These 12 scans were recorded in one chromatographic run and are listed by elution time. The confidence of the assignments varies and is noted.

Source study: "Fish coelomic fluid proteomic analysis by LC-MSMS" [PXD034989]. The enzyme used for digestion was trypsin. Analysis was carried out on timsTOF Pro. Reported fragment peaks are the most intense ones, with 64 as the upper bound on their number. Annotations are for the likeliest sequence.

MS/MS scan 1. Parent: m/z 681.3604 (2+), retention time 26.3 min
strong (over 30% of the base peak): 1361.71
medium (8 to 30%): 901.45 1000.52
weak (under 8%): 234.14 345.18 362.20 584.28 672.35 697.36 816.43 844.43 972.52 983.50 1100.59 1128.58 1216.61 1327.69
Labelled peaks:
| m/z | ion |
|---|---|
| 234.14 | y2 |
| 362.20 | y3 |
| 584.28 | b5 |
| 697.36 | b6 |
| 844.43 | b7 |
| 901.45 | b8 |
| 1000.52 | b9 |
| 1128.58 | b10 |
| 345.18 | y3-NH3 |
| 983.50 | b9-NH3 |
| 816.43 | a7 |
| 972.52 | a9 |
| 1100.59 | a10 |
| 672.35 | precursor-H2O^2 |
| 1361.71 | precursor |
Sequence: RPSQDLFGVQSK
Confidence: confident
Could also be: none
Formula: C59H96N18O19
Precursor mass error: -2.7 ppm
Bonds covered: 6 of 11
Neutral mass: 1360.706 Da

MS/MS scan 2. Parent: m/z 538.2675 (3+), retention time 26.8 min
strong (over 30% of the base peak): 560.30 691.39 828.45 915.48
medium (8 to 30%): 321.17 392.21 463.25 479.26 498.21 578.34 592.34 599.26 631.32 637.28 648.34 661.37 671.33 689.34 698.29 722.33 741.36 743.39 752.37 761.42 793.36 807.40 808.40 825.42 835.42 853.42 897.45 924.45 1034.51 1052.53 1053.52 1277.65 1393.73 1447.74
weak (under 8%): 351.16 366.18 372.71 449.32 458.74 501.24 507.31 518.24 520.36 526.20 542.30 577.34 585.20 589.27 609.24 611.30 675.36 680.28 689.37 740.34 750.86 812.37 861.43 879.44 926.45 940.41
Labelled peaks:
| m/z | ion |
|---|---|
| 321.17 | y3 |
| 392.21 | y4 |
| 463.25 | y5 |
| 560.30 | y6 |
| 689.34 | y7 |
| 861.43 | y9 |
| 637.28 | y12^2 |
| 592.34 | b5 |
| 752.37 | b6 |
| 853.42 | b7 |
| 924.45 | b8 |
| 611.30 | b11^2 |
| 542.30 | y6-H2O |
| 671.33 | y7-H2O |
| 741.36 | y14-H2O^2 |
| 835.42 | b7-H2O |
| 825.42 | a7 |
| 366.18 | int LHD |
| 479.26 | int LLHD |
| 526.20 | int LHDC(cam) |
Sequence: LLLHDC(cam)TAEPAASSK
Confidence: confident
Could also be: none
Formula: C68H113N19O24S
Precursor mass error: -7.4 ppm
Bonds covered: 9 of 14
Neutral mass: 1611.781 Da
Looks chimeric with: GC(cam)VELHSHNAAFIR, charge 3, m/z 537.60; its peaks: y5 577.34, y6 691.39, y7 828.45, y8 915.48, y9 1052.53, y12 1393.73

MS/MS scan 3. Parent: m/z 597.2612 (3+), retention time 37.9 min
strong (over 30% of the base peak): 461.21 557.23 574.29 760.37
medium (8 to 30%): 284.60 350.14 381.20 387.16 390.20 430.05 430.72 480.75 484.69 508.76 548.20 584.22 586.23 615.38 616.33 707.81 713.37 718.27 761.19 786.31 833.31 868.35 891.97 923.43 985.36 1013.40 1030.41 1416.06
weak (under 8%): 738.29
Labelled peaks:
| m/z | ion |
|---|---|
| 461.21 | y4 |
| 574.29 | y5 |
| 760.37 | y6 |
| 923.43 | y7 |
| 584.22 | b5 |
| 738.29 | b7 |
| 1030.41 | b9 |
| 387.16 | y3-NH3 |
Sequence: GHC(cam)QTPGEYWLGNDR
Confidence: probable
Could also be: none
Formula: C76H108N24O25S
Precursor mass error: -1.1 ppm
Bonds covered: 6 of 14
Neutral mass: 1788.762 Da

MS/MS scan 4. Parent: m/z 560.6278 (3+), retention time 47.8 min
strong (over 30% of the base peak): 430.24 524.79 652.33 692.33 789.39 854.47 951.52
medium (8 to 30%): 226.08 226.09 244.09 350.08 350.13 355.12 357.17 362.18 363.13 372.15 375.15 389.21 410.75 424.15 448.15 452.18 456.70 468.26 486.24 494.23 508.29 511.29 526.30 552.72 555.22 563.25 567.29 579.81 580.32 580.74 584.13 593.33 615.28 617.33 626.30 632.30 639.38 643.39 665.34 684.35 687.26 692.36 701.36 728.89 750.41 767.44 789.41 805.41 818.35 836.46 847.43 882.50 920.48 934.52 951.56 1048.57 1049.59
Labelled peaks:
| m/z | ion |
|---|---|
| 526.30 | y4 |
| 639.38 | y5 |
| 767.44 | y6 |
| 854.47 | y7 |
| 951.52 | y8 |
| 1048.57 | y9 |
| 524.79 | y9^2 |
| 389.21 | b3 |
| 632.30 | b5 |
| 508.29 | y4-H2O |
| 750.41 | y6-NH3 |
| 836.46 | y7-H2O |
| 579.81 | y10-H2O^2 |
| 580.32 | y10-NH3^2 |
| 701.36 | y12-H2O^2 |
| 486.24 | b4-H2O |
| 615.28 | b5-NH3 |
| 357.17 | int LQD |
| 652.33 | int PPSQLE |
| 692.33 | int PSQLEH |
Sequence: FLQDQPPSQLEHLK
Confidence: confident
Could also be: none
Formula: C76H118N20O23
Precursor mass error: -3.7 ppm
Bonds covered: 7 of 13
Neutral mass: 1678.862 Da

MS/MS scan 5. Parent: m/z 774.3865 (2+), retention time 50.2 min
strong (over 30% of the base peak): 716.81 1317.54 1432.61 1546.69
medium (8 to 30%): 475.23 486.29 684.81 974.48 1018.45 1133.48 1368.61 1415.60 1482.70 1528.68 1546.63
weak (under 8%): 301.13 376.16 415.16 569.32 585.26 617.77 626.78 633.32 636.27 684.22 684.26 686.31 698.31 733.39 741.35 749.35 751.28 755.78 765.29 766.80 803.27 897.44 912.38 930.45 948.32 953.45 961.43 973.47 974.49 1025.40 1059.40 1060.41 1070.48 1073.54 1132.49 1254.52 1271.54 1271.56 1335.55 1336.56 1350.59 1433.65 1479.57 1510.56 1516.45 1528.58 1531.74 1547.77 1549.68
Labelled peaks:
| m/z | ion |
|---|---|
| 974.48 | y8 |
| 1073.54 | y9 |
| 376.16 | b3 |
| 475.23 | b4 |
| 1547.77 | precursor |
Sequence: NFNVVPAQNFNQR
Confidence: probable
Could also be: none
Formula: C68H102N22O20
Precursor mass error: -3.6 ppm
Bonds covered: 3 of 12
Neutral mass: 1546.758 Da

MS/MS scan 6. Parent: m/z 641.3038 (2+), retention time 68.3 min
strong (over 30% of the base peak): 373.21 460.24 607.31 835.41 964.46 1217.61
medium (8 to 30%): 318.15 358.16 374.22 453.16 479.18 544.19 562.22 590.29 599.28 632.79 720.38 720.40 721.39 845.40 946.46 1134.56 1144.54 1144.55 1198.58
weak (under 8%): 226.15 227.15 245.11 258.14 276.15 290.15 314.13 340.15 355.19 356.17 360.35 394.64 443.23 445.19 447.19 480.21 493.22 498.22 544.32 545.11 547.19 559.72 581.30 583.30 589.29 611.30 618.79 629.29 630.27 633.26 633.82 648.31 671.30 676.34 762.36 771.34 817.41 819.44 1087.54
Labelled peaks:
| m/z | ion |
|---|---|
| 373.21 | y3 |
| 460.24 | y4 |
| 607.31 | y5 |
| 720.38 | y6 |
| 835.41 | y7 |
| 964.46 | y8 |
| 1134.56 | y10 |
| 318.15 | b3 |
| 447.19 | b4 |
| 562.22 | b5 |
| 258.14 | y2-H2O |
| 355.19 | y3-H2O |
| 589.29 | y5-H2O |
| 817.41 | y7-H2O |
| 946.46 | y8-H2O |
| 498.22 | b5-CH4SO |
| 611.30 | b6-CH4SO |
| 845.40 | b8-CH4SO |
| 290.15 | a3 |
| 632.79 | precursor-NH3^2 |
| 314.13 | int SPE |
| 340.15 | int LED-H2O |
| 358.16 | int LED |
Sequence: M(ox)GLEDLFSPEK
Confidence: confident
Could also be: none
Formula: C56H88N12O20S
Precursor mass error: -2.2 ppm
Bonds covered: 7 of 10
Neutral mass: 1280.593 Da

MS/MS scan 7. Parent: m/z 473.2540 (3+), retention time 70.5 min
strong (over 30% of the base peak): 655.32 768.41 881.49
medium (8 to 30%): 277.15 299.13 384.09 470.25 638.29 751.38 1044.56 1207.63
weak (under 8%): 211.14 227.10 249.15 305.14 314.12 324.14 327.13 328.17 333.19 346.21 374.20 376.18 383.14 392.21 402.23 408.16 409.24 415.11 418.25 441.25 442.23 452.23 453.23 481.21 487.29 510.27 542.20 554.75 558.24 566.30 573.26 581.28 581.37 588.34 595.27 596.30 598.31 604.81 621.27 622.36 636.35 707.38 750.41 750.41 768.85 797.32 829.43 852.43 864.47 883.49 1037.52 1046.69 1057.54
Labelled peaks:
| m/z | ion |
|---|---|
| 1044.56 | y10 |
| 596.30 | y11^2 |
| 374.20 | b3 |
| 487.29 | b4 |
| 768.41 | b7 |
| 881.49 | b8 |
| 441.25 | b8^2 |
| 750.41 | b7-H2O |
| 346.21 | a3 |
Sequence: LIM(ox)LGHSIMTASK
Confidence: likely
Could also be: none
Neutral mass: 1416.740 Da

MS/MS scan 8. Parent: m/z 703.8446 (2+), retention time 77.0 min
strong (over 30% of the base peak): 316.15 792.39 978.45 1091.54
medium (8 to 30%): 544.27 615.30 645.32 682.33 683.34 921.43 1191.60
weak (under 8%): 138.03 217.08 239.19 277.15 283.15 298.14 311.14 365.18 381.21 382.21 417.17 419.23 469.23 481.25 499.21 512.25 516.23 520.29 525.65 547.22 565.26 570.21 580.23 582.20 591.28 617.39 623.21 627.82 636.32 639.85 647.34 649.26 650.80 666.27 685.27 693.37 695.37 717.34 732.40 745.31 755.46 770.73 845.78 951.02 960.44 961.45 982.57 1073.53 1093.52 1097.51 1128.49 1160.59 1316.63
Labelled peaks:
| m/z | ion |
|---|---|
| 381.21 | y3 |
| 544.27 | y4 |
| 645.32 | y5 |
| 792.39 | y6 |
| 921.43 | y7 |
| 978.45 | y8 |
| 1091.54 | y9 |
| 217.08 | b2 |
| 316.15 | b3 |
| 615.30 | b6 |
| 960.44 | y8-H2O |
| 961.45 | y8-NH3 |
| 1073.53 | y9-H2O |
| 298.14 | b3-H2O |
| 311.14 | int YF |
Sequence: TDVLGEFTYFSK
Confidence: confident
Could also be: none
Formula: C66H95N13O21
Precursor mass error: -1.3 ppm
Bonds covered: 8 of 11
Neutral mass: 1405.675 Da

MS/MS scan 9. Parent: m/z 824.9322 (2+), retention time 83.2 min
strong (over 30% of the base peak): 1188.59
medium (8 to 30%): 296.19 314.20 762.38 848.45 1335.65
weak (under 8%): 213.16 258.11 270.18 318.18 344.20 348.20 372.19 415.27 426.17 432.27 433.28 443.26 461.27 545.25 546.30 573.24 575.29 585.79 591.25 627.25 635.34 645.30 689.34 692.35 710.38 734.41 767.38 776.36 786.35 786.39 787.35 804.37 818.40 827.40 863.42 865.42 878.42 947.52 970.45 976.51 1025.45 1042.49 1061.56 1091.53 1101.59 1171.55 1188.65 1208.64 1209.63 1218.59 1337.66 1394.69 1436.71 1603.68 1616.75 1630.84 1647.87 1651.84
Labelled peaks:
| m/z | ion |
|---|---|
| 432.27 | y3 |
| 546.30 | y4 |
| 762.38 | y6 |
| 863.42 | y7 |
| 976.51 | y8 |
| 1091.53 | y9 |
| 1188.59 | y10 |
| 1335.65 | y11 |
| 1436.71 | y12 |
| 213.16 | b2 |
| 314.20 | b3 |
| 461.27 | b4 |
| 1171.55 | y10-NH3 |
| 585.79 | y10-H2O^2 |
| 296.19 | b3-H2O |
| 443.26 | b4-H2O |
| 433.28 | a4 |
Sequence: VITFPDLTTDNWVK
Confidence: confident
Could also be: none
Formula: C77H117N17O23
Precursor mass error: -0.6 ppm
Bonds covered: 9 of 13
Neutral mass: 1647.850 Da

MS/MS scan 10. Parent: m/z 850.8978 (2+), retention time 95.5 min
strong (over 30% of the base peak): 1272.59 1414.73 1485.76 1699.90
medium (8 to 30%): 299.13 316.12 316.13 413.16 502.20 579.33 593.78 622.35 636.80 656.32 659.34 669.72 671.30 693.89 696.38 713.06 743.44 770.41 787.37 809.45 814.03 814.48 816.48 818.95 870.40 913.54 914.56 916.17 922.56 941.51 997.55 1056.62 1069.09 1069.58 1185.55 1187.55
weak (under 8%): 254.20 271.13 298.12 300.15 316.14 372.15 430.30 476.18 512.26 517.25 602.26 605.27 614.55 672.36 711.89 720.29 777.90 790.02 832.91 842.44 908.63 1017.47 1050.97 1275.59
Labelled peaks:
| m/z | ion |
|---|---|
| 579.33 | y4 |
| 870.40 | y6 |
| 1017.47 | y7 |
| 1185.55 | y9 |
| 1272.59 | y10 |
| 636.80 | y10^2 |
| 316.13 | b2 |
| 298.12 | b2-H2O |
Sequence: EWISPAFC(cam)MWFVK
Confidence: probable
Could also be: none
Formula: C83H113N17O18S2
Precursor mass error: -4.7 ppm
Bonds covered: 6 of 12
Neutral mass: 1699.781 Da

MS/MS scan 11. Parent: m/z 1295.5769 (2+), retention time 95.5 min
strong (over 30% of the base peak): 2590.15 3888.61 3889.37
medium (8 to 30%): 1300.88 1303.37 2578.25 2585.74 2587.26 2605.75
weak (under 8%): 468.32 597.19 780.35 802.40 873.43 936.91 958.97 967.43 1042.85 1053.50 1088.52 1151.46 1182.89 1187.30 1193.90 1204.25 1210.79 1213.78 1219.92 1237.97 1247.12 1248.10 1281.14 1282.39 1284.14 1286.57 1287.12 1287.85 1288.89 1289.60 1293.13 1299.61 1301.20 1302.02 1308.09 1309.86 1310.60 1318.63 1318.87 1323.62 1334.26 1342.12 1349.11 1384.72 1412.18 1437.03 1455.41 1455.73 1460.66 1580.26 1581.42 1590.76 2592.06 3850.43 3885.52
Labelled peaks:
| m/z | ion |
|---|---|
| 802.40 | y7 |
| 873.43 | y8 |
| 1088.52 | y10 |
| 1455.73 | y14-NH3 |
| 1286.57 | precursor-H2O^2 |
| 2590.15 | precursor |
Sequence: VYDDDFFESLDGVTNALDNVDAR
Confidence: possible
Could also be: none
Neutral mass: 2589.139 Da

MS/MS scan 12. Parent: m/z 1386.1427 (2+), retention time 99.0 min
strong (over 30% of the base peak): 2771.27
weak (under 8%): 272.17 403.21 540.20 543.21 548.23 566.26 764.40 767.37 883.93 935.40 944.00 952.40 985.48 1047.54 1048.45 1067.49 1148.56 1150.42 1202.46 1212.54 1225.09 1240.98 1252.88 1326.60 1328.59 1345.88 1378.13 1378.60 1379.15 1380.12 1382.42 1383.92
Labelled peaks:
| m/z | ion |
|---|---|
| 272.17 | y2 |
| 403.21 | y3 |
| 764.40 | y6 |
| 1047.54 | y9 |
| 543.21 | b5 |
| 952.40 | b8 |
| 1212.54 | b10 |
| 1326.60 | b11 |
| 1048.45 | b9-NH3 |
| 2771.27 | precursor |
Sequence: NPDTDFYVLFNPWDPADVVYMPR
Confidence: probable
Could also be: none
Formula: C130H179N29O37S
Precursor mass error: -1.0 ppm
Bonds covered: 8 of 22
Neutral mass: 2770.271 Da